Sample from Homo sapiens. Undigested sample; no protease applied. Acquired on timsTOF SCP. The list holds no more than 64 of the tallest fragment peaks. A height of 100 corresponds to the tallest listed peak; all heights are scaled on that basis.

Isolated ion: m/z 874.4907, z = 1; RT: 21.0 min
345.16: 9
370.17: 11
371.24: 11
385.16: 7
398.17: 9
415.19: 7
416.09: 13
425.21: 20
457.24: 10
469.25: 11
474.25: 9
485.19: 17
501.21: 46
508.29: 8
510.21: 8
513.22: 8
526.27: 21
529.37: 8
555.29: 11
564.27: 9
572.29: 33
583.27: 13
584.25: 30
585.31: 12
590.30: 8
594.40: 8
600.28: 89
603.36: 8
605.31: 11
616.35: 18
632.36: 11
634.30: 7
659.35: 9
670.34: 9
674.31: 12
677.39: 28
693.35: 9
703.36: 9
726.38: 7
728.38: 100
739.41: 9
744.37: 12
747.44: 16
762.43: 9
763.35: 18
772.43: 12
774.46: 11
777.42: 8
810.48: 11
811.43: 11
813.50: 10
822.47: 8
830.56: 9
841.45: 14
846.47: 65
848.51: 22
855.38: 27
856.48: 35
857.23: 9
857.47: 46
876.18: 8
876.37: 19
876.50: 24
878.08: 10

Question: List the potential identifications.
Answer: PTGNMVKK (confidence 99%)

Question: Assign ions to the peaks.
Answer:
int(NMV): 345.16
b4: 370.17
b5: 501.21
a6: 572.29
b6: 600.28
y6-NH3: 659.35
b7: 728.38
y7: 777.42
precursor-H2O: 856.48

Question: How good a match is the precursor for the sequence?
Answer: Since the calculated m/z is 874.4815, the error works out to +10.5 ppm.

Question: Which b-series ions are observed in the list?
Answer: b4, b5, b6 and b7.